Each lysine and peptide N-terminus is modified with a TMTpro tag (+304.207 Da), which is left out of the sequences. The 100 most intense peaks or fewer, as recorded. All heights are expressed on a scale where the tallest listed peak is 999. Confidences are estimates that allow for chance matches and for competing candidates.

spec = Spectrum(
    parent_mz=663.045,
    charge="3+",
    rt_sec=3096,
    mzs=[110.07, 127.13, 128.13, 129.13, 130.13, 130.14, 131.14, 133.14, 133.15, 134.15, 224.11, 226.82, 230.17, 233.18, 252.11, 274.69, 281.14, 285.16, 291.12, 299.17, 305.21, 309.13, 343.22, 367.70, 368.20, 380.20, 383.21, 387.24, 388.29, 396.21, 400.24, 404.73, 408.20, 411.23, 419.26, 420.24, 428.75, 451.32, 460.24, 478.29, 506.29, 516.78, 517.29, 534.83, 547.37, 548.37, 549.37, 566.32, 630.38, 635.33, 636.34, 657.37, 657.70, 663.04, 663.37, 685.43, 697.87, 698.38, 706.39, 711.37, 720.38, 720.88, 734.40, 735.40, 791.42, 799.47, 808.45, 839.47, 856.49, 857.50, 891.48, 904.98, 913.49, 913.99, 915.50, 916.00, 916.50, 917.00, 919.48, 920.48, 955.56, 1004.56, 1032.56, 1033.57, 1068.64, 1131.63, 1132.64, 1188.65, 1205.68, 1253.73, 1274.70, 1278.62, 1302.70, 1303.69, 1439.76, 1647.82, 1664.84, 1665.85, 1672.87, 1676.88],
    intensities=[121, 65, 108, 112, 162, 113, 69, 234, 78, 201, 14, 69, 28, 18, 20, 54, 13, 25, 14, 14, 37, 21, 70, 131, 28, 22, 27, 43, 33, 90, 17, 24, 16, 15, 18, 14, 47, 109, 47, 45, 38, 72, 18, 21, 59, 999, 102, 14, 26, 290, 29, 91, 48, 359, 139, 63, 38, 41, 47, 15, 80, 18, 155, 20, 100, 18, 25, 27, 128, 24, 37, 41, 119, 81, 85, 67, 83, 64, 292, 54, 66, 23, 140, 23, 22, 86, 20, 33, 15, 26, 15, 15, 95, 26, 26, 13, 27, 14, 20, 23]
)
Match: GGSEVGQLVGNHPK
Estimated confidence: near certain, 99%
Molecular formula: C74[13C]14H145N21[15N]4O26 | Cleavages seen: 12 of 13 | Observed mass: 1986.113 Da | Stretches of unproven order: G1-G2
Peak annotations: H immonium = 110.07, reporter ion = 127.13, reporter ion = 128.13, reporter ion = 129.13, reporter ion = 130.13, reporter ion = 130.14, reporter ion = 131.14, reporter ion = 133.14, reporter ion = 133.15, reporter ion = 134.15, int. NH-CO = 224.11, int. NH = 252.11, y(2)²⁺ = 274.69, int. VGQ = 285.16, int. GQL = 299.17, intact tag = 305.21, int. GNH = 309.13, y(3)²⁺ = 343.22, y(4)²⁺ = 400.24, int. VGNH = 408.20, b(2) = 419.26, y(5)-NH3²⁺ = 420.24, y(5)²⁺ = 428.75, y(1) = 451.32, y(6)²⁺ = 478.29, b(3) = 506.29, y(7)²⁺ = 534.83, y(2) = 548.37, y(2) iso1 = 549.37, b(4) = 635.33, b(4) iso1 = 636.34, p-NH3³⁺ = 657.37, p-NH3³⁺ iso1 = 657.70, p³⁺ = 663.04, p³⁺ iso1 = 663.37, y(3) = 685.43, b(12)-H2O²⁺ = 711.37, b(12)²⁺ = 720.38, b(12)²⁺ iso1 = 720.88, b(5) = 734.40, b(5) iso1 = 735.40, b(6) = 791.42, y(4) = 799.47, y(5)-NH3 = 839.47, y(5) = 856.49, y(5) iso1 = 857.50, a(7) = 891.48, b(7) = 919.48, b(7) iso1 = 920.48, y(6) = 955.56, a(8) = 1004.56, b(8) = 1032.56, b(8) iso1 = 1033.57, y(7) = 1068.64, b(9) = 1131.63, b(9) iso1 = 1132.64, b(10) = 1188.65, y(9) = 1253.73, a(11) = 1274.70, b(11) = 1302.70, b(11) iso1 = 1303.69, b(12) = 1439.76

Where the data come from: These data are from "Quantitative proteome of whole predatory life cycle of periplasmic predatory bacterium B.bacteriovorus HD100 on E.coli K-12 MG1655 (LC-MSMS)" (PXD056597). The sample under study is from Bdellovibrio bacteriovorus HD100. The sample: strain: HD100 and K-12 MG1655; material: cell pellet; genotype: wild type; medium: Ca/HEPES buffer. The peptides result from digestion with trypsin. Instrument: Orbitrap Fusion Lumos.